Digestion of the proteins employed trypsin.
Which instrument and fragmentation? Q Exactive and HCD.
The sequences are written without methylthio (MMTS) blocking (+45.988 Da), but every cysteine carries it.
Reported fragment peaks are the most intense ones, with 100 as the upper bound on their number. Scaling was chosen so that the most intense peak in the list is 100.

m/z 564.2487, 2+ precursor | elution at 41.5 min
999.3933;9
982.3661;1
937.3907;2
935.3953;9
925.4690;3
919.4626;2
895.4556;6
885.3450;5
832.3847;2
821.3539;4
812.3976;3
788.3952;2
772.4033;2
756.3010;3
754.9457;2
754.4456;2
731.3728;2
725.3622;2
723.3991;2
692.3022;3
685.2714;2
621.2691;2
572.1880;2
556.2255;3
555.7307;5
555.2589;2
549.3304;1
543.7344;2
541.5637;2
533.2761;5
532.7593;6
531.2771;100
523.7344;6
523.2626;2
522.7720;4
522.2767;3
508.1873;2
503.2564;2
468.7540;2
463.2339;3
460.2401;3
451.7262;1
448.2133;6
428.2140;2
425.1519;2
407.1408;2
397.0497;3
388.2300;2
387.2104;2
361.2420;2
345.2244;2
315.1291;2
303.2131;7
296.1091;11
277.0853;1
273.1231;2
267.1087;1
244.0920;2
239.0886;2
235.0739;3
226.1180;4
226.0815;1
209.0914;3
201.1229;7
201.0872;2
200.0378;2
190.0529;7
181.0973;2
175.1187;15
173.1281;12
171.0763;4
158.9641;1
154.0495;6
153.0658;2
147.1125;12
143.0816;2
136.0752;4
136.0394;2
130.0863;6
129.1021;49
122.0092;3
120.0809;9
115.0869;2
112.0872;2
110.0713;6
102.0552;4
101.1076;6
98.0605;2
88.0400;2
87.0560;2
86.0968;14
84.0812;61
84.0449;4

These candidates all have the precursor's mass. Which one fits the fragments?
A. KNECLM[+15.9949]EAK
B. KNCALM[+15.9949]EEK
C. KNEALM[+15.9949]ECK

(C)

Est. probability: 99%
Peak assignments:
  84.0449 immonium E-H2O
  84.0812 immonium K-NH3
  86.0968 immonium L/I
  87.0560 immonium N
  101.1076 a_1
  102.0552 immonium E
  129.1021 y_1-H2O
  130.0863 y_1-NH3
  147.1125 y_1
  226.1180 b_2-NH3
  296.1091 y_2
  407.1408 y_3-H2O
  425.1519 y_3
  508.1873 y_4-CH4SO
  555.7307 precursor-NH3 2+
  572.1880 y_4
  621.2691 y_5-CH4SO
  685.2714 y_5
  756.3010 y_6
  821.3539 y_7-CH4SO
  832.3847 b_7
  885.3450 y_7
  935.3953 y_8-CH4SO
  982.3661 y_8-NH3
  999.3933 y_8